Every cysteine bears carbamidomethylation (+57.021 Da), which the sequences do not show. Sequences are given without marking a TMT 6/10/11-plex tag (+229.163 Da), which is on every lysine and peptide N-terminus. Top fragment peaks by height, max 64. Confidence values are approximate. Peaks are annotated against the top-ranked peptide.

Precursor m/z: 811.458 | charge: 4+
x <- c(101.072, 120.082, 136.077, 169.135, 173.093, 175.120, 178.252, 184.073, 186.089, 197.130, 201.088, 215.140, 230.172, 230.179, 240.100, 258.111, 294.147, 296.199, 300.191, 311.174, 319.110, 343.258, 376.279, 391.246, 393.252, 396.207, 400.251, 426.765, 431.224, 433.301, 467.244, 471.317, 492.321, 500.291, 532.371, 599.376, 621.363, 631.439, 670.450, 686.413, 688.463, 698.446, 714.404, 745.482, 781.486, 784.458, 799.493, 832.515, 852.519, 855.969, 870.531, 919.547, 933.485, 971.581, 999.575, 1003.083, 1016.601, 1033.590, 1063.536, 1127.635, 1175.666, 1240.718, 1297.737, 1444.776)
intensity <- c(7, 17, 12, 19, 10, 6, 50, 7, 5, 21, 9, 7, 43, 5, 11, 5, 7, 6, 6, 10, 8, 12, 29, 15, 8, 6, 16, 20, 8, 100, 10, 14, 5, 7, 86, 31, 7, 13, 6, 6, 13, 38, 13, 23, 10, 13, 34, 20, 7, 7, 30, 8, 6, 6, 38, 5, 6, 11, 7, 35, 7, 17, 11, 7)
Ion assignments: y1 at 376.28; y2 at 433.30; y3 at 532.37; y4 at 631.44; y5 at 688.46; y6 at 745.48; y7 at 832.52; y8 at 919.55; y9 at 1033.59; y11 at 1175.67; b1 at 343.26; b2 at 471.32; b3 at 599.38; b4 at 698.45; b5 at 799.49; b6 at 870.53; b7 at 999.58; b8 at 1127.64; b9 at 1240.72; b10 at 1297.74; b11 at 1444.78; b5-H2O at 781.49; b6-H2O at 852.52; a4 at 670.45; a7 at 971.58; internal PV-CO at 169.14; internal TA at 173.09; internal AN at 186.09; internal PV at 197.13; internal AE at 201.09; internal LT at 215.14; internal EQ-H2O at 240.10; internal EQ at 258.11; internal NPV at 311.17; internal GM(ox)N at 319.11; Q immonium at 101.07; intact tag at 230.17
Plausible peptides:
  LQQVTAEQLGM(ox)NPVLTVAANSSGGVVGK (99%)
Monoisotopic mass: 3241.7746 Da | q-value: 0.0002 | Organism: Desulfitobacterium hafniense | Measured neutral mass: 3241.803 Da | Order not fixed by the main ion series: N12-V17

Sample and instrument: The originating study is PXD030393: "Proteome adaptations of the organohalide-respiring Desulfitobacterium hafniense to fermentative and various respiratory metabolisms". Species of origin: Desulfitobacterium hafniense DCB-2. Sample conditions: strain: DCB-2; material: cells; extract: OFF-Gel peptide fraction; fraction: 01. Proteins were subjected to digestion with trypsin. Acquisition: HCD on Orbitrap Fusion Lumos.